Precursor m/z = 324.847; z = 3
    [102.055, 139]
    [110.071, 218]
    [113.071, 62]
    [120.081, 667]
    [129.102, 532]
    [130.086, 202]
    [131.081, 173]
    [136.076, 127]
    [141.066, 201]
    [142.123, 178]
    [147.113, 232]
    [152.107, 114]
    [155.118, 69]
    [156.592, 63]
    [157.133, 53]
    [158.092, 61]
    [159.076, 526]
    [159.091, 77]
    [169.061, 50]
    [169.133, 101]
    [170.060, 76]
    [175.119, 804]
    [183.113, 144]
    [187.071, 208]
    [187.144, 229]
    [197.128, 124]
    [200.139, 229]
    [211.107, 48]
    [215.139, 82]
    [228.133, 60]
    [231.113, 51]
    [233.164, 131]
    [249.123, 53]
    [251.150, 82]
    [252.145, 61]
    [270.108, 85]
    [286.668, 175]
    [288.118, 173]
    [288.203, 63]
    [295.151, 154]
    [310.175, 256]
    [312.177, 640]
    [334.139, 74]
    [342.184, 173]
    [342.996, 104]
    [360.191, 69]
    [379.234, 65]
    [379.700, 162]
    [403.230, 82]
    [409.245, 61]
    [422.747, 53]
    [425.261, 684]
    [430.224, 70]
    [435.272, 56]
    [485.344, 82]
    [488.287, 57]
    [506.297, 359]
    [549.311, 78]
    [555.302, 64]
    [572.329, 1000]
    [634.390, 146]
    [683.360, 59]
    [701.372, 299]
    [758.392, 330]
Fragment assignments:
175.119 → y1
312.177 → y2
156.592 → y2^2
425.261 → y3
572.329 → y4
286.668 → y4^2
701.372 → y5
758.392 → y6
379.700 → y6^2
430.224 → y7^2
215.139 → b2
158.092 → y1-NH3
295.151 → y2-NH3
555.302 → y4-NH3
683.360 → y5-H2O
342.184 → y5-H2O^2
197.128 → b2-H2O
187.144 → a2
131.081 → int TG-CO
141.066 → int TG-H2O
159.076 → int TG
169.061 → int GE-H2O
187.071 → int GE
251.150 → int LH
270.108 → int TGE-H2O
288.118 → int TGE
334.139 → int GEF
102.055 → immonium E
110.071 → immonium H
120.081 → immonium F
Assignment: LTGEFLHR
Match probability: 0.99
Modified residues: none | Molecular formula: C44H69N13O12 | Calculated mass: 971.5189 Da | Cleavages seen: 7 of 7 | Residues whose order the peaks leave open: none

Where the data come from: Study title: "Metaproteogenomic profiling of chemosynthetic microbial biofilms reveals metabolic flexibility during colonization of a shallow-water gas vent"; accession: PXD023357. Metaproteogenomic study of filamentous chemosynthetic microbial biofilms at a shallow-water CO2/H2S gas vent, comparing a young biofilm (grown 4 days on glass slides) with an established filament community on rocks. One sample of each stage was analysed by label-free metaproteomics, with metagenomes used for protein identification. Recorded for this sample: organism: microbial mat metagenome (Epsilon- and Gammaproteobacteria); material: filamentous microbial biofilm; setting: shallow-water marine gas vent, about 3 m depth; extract: total protein, Laemmli buffer and urea, in-gel trypsin digest; method: label-free nanoLC-MS/MS, C18, Q Exactive HF, data-dependent acquisition. Digestion: trypsin.